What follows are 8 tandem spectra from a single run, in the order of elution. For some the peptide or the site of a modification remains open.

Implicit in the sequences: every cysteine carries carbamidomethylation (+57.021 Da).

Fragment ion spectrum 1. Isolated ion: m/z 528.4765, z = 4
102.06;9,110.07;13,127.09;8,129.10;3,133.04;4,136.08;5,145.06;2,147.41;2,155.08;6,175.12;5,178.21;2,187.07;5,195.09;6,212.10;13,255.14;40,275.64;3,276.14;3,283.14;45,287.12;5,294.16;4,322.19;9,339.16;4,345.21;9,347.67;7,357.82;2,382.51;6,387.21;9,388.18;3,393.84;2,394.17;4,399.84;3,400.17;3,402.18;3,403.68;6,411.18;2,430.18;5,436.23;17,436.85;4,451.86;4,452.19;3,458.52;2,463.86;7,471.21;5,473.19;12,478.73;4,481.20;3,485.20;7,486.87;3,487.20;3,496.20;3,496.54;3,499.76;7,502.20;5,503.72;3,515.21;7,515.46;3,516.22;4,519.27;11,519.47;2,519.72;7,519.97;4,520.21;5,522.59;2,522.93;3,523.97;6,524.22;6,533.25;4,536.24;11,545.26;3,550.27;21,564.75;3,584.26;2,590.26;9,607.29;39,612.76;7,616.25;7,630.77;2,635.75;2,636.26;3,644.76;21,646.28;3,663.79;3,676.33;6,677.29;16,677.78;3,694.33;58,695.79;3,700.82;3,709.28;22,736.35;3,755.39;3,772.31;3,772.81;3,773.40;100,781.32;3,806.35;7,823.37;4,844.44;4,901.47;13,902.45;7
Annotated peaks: no assignments
Shortlist: no reliable match

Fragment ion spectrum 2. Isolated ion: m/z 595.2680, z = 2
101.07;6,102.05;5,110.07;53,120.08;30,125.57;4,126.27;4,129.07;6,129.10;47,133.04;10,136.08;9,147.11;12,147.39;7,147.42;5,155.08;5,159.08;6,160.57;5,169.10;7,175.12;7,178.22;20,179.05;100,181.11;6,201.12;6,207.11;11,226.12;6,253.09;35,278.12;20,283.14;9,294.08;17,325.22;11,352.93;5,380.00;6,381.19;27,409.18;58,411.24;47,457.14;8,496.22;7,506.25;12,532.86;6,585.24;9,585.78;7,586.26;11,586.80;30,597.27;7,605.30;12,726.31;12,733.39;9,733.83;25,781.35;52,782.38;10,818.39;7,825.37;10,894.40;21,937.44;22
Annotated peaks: no assignments
Shortlist: no peptide assigned

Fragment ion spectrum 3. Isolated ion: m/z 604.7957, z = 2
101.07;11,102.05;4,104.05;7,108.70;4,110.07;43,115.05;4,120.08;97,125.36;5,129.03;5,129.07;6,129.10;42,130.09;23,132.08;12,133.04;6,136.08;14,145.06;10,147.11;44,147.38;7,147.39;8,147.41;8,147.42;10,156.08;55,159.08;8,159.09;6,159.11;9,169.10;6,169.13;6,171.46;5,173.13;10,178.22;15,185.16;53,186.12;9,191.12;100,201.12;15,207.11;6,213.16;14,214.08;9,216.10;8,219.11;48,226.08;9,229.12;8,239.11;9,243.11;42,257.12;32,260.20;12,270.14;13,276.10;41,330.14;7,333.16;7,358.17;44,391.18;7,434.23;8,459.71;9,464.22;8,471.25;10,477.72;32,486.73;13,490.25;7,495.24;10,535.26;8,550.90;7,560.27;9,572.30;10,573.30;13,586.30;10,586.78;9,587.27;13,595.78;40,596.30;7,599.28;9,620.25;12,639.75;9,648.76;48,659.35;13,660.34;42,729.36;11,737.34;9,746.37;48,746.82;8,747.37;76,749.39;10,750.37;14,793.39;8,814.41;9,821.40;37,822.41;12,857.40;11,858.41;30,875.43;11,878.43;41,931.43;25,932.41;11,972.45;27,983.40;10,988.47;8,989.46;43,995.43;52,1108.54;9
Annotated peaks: no assignments
Shortlist: no peptide assigned

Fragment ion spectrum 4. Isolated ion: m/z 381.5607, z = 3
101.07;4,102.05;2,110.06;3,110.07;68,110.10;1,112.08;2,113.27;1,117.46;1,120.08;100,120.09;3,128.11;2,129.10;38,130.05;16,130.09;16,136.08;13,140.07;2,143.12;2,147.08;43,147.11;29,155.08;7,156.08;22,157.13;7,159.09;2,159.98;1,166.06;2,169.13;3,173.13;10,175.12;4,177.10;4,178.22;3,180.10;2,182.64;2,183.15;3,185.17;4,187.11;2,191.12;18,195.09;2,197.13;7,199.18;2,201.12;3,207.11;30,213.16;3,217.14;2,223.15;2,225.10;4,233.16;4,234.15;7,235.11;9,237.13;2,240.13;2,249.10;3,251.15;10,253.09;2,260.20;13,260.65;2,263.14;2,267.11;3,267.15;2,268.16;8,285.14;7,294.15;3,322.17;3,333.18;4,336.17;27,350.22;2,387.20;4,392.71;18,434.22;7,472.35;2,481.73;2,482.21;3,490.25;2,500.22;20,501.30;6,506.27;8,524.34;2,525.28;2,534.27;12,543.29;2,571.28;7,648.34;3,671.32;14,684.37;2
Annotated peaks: no assignments
Shortlist: none found

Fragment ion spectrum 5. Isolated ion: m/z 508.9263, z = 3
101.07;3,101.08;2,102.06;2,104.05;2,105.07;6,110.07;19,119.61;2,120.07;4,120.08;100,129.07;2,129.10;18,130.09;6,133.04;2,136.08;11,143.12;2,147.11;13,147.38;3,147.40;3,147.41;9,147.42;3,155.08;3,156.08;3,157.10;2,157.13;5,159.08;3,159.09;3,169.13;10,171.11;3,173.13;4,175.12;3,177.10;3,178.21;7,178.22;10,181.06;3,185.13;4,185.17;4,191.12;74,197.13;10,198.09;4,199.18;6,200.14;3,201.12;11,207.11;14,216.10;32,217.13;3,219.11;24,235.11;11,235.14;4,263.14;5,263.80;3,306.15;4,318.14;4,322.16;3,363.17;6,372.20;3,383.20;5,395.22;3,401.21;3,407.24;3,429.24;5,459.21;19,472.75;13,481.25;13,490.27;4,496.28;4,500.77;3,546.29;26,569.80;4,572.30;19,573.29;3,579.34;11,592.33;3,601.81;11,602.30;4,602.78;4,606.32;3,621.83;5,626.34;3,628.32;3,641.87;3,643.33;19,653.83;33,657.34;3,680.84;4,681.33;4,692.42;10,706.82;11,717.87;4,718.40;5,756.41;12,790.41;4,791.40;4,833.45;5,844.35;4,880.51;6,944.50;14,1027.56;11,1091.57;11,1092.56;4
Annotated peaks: 175.12 y1 +R | 322.16 y2 +M(ox) | 459.21 y3 +H | 572.30 y4 +L | 643.33 y5 +A | 756.41 y6 +L | 429.24 y7^2+ +T | 944.50 y8 +S | 472.75 y8^2+ | 1091.57 y9 +F | 546.29 y9^2+ | 653.83 y11^2+ +SQ | 219.11 b2 +AF | 306.15 b3 +S | 602.30 b11^2+ | 395.22 y3-CH4SO | 579.34 y5-CH4SO | 692.42 y6-CH4SO | 880.51 y8-CH4SO | 1027.56 y9-CH4SO | 601.81 y10-NH3^2+ | 621.83 y11-CH4SO^2+ | 191.12 a2 | 157.13 int(LA-CO) | 185.13 int(LA) | 198.09 int(SQ-H2O) | 207.11 int(FS-CO) | 216.10 int(SQ) | 235.11 int(FS) | 363.17 int(FSQ) | 101.07 Q immonium | 104.05 M immonium | 110.07 H immonium | 120.08 F immonium | 1092.56 y9 isotope
Shortlist:
1. AFSQFSTLALHM(ox)R (prob. 0.99)

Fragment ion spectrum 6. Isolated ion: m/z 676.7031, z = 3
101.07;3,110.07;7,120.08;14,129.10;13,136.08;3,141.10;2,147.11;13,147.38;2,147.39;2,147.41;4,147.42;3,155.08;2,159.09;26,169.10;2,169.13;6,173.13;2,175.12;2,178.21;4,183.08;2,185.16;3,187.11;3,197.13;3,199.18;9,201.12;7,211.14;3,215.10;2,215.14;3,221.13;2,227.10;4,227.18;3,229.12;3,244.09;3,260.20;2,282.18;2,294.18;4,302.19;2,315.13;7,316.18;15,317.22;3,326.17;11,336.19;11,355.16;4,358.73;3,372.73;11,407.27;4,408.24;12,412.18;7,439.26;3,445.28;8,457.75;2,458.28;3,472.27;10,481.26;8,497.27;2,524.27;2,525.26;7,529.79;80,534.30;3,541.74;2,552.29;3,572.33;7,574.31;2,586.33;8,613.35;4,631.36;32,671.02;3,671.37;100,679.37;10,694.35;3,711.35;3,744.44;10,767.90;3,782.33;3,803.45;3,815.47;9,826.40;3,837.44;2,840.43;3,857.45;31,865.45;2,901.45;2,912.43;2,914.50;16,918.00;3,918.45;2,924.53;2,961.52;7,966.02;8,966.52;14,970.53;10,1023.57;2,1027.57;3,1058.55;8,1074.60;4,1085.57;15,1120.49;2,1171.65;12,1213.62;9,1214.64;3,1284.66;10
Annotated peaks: no assignments
Shortlist: no confident match

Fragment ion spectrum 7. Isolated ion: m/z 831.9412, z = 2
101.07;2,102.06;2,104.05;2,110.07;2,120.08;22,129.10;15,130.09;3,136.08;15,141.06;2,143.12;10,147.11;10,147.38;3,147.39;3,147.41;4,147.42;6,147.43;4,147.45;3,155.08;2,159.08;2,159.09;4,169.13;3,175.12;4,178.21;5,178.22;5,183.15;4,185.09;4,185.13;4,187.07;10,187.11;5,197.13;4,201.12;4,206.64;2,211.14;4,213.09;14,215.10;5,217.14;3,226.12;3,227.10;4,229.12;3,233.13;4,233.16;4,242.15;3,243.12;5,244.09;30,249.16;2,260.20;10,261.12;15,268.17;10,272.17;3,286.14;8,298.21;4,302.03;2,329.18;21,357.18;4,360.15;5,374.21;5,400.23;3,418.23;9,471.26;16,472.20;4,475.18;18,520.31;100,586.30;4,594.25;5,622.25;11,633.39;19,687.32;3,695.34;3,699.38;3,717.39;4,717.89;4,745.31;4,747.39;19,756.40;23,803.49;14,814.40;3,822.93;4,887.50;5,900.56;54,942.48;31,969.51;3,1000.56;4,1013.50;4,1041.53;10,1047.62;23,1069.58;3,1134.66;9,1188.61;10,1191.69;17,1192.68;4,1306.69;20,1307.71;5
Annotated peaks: no assignments
Shortlist: no peptide assigned

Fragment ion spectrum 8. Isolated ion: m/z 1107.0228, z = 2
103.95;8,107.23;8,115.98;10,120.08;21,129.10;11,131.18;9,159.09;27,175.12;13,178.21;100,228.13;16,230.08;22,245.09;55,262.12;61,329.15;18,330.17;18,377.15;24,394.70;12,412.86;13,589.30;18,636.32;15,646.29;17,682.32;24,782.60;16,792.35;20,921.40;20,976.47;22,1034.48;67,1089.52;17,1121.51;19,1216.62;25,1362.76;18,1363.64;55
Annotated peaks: no assignments
Shortlist: unidentified

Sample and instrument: Experimental condition: run type: standard; material: synthetic tryptic peptide pool. Mass spectrometer: Orbitrap Fusion ETD. Fragmentation method: HCD. Source: synthetic peptides.